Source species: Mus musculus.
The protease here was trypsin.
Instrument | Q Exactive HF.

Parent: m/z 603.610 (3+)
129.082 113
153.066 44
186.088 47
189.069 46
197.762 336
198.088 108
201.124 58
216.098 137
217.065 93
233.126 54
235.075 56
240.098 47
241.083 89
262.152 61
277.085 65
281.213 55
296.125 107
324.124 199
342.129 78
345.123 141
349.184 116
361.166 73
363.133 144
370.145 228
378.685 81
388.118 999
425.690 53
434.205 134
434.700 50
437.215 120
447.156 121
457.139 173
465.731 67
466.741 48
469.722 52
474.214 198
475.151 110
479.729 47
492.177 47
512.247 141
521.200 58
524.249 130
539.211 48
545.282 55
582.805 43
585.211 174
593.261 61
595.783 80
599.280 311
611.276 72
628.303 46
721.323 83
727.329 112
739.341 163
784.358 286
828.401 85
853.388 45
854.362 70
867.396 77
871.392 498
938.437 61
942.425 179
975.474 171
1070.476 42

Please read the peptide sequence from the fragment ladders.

Precursor m/z 603.610, charge 3+, neutral mass 1807.808 Da.

y ladder, starting at 19.018 for water plus a proton, read from the C-terminus:
y2 262.152: +243.134 = possibly D + K, or R + S
y3 349.184: +87.032 = S
y4 512.247: +163.063 = Y
y5 599.280: +87.033 = S
y6 727.329: +128.049 = Q
y7 784.358: +57.029 = G
y8 871.392: +87.034 = S
y9 942.425: +71.033 = A
y10 1070.476: +128.051 = Q
End of the y ladder to MH+: 738.34 = residues not identified by this step

The b ions, taken from the N-terminus, build up from a proton (1.007):
b 437.215: +436.208 = residues not identified by this step
b 524.249: +87.034 = S
b 611.276: +87.027 = S
b 739.341: +128.065 = Q
b 867.396: +128.055 = Q
b 938.437: +71.041 = A

Combined: {436.208}SSQQASGQSYS{243.134}. These steps give only the mass of each gap.

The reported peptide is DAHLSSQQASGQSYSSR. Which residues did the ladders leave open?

DAHL weighs 436.207, for the gap of 436.208.
SR weighs 243.133, for the gap of 243.134.
The peptide's calculated mass is 1807.809 Da.

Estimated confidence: 0.99
Peak annotations: 262.15: y2; 349.18: y3; 512.25: y4; 599.28: y5; 727.33: y6; 784.36: y7; 871.39: y8; 942.43: y9; 1070.48: y10; 437.22: b4; 524.25: b5; 611.28: b6; 739.34: b7; 867.40: b8; 434.21: b8²⁺; 938.44: b9; 469.72: b9²⁺; 853.39: y8-H2O; 854.36: y8-NH3; 593.26: b6-H2O; 721.32: b7-H2O; 361.17: b7-H2O²⁺; 425.69: b8-NH3²⁺; 198.09: internal-ASG-H2O; 216.10: internal-ASG